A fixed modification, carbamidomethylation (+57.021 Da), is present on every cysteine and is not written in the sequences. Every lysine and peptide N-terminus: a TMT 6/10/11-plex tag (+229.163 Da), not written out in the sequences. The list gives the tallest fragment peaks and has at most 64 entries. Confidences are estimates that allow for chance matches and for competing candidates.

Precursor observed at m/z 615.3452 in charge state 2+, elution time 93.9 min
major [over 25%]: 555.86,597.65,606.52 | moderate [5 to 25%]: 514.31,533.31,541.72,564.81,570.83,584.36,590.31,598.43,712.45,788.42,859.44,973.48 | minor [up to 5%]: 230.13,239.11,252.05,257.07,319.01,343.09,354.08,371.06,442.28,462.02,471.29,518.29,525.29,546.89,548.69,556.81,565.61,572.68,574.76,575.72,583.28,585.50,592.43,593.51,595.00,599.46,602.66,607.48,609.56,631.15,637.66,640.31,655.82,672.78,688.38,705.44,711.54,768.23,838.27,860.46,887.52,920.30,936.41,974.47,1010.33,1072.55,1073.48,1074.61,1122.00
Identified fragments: 257.07: y(2)+ +HT | 887.52: y(7)+ | 343.09: b(1)+ +L | 471.29: b(2)+ +Q | 712.45: b(4)+ +QL | 859.44: b(5)+ +F | 973.48: b(6)+ +N | 555.86: b(7)++ +H | 606.52: prec-H2O++ | 860.46: b(5)+ isotope | 974.47: b(6)+ isotope
Proposed sequence: LQQLFNHT (confidence 99%)
Modifications: only the fixed ones
Elemental formula: C53[13C]4H89N14[15N]O15
Theoretical neutral mass: 1228.6767 Da
Precursor error: -0.7 ppm
Explained intensity: 45%
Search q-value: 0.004
Measured neutral mass: 1228.676 Da
Termini: one end was not made by the enzyme

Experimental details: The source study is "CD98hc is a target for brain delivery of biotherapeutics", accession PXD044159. Organism(s): Homo sapiens. Protein digestion was performed with trypsin. Run on Orbitrap Fusion, fragmented with CID. Fragments were measured at unit resolution, so match them within 0.5 m/z.